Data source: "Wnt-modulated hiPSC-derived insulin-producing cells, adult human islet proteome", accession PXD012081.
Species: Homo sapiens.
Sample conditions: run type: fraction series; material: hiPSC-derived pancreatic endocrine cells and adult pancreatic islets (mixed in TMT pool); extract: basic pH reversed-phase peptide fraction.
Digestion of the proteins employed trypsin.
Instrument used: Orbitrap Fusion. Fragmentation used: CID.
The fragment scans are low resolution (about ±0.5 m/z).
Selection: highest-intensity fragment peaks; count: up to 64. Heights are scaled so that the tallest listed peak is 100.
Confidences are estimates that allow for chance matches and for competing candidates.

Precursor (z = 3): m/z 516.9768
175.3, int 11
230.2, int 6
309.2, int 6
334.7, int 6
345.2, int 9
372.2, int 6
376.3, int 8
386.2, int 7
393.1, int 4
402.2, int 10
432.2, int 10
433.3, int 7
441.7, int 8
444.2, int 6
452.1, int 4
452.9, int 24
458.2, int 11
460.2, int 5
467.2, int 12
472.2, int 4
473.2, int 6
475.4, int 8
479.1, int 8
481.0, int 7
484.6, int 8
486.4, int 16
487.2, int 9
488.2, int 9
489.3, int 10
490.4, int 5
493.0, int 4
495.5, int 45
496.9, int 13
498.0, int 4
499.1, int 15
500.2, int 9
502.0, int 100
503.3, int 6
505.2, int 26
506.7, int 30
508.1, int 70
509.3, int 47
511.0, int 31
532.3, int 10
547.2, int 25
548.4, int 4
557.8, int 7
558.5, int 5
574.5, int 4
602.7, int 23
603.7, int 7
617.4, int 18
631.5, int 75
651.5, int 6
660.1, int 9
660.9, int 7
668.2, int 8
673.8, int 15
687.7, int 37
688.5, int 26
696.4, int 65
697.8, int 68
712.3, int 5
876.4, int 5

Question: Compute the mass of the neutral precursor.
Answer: Take the m/z, subtract 1.00728, multiply what remains by 3, and you get 1547.909 Da.

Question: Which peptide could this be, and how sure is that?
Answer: (tmt)-DSDK(tmt)IPFIR, probability 99%

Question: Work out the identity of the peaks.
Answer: 175.3 = y1, 532.3 = y4, 502.0 = y6++, 602.7 = y8++, 345.2 = b1, 432.2 = b2, 547.2 = b3, 452.9 = b4++, 557.8 = b6++, 631.5 = b7++, 687.7 = b8++, 511.0 = p-H2O+++, 548.4 = b3 isotope

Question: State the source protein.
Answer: Transcription factor SOX-4 (SOX4, Q06945), residues 102 to 110.

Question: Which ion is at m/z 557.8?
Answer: The ion b6++ gives the peak at m/z 557.8; it corresponds to the first 6 residues (DSDKIP), charge 2+.

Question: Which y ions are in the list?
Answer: y1, y4, y6 and y8.

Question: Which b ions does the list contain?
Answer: b1, b2, b3, b4, b6, b7 and b8.